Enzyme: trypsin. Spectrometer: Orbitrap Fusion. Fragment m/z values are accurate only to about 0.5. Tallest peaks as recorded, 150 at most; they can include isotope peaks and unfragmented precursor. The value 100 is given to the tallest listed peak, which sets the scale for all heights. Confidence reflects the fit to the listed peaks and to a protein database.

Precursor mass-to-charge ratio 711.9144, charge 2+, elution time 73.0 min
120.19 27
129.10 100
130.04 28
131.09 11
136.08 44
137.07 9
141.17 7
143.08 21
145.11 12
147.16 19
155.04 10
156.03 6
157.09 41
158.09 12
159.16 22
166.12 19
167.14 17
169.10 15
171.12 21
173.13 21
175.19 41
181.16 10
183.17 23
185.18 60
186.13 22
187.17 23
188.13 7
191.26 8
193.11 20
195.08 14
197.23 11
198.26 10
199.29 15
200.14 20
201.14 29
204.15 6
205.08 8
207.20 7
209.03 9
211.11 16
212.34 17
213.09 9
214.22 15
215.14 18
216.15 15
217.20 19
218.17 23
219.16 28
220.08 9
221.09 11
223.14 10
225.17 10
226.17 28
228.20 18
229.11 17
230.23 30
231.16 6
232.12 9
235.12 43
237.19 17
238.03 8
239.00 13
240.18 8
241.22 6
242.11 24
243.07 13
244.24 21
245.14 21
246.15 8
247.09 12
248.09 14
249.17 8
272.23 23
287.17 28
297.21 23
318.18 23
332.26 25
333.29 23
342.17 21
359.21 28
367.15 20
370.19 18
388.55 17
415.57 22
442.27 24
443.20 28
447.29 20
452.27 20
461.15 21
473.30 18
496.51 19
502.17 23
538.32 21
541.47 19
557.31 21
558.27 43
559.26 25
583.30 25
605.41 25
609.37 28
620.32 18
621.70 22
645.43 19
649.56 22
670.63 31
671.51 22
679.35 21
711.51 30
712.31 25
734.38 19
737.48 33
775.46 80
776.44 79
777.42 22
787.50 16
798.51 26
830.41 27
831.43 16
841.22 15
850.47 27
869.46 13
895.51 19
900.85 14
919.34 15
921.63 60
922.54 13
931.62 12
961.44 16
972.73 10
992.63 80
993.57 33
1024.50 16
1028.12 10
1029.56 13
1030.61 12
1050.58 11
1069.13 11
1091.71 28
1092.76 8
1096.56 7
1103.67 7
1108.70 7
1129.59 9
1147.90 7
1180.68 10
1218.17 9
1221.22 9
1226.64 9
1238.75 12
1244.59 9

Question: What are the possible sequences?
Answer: LAFVAALQHLSPR
Estimated probability: 99%
Lower-ranked matches: none

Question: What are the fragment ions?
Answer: y1+ 175.19, y2+ 272.23, y3+ 359.21, y5+ 609.37, y6+ 737.48, y7+ 850.47, y8+ 921.63, y9+ 992.63, y10+ 1091.71, y11+ 1238.75, b2+ 185.18, b3+ 332.26, a2+ 157.09, imm. F 120.19, y8+ isotope 922.54, y9+ isotope 993.57, y10+ isotope 1092.76

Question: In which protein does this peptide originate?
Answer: RNA polymerase sigma factor (sigG, I7FCQ7), residues 178 to 190 (not unique: other genes encoding it, 1).

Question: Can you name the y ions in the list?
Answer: y1, y2, y3, y5, y6, y7, y8, y9, y10 and y11.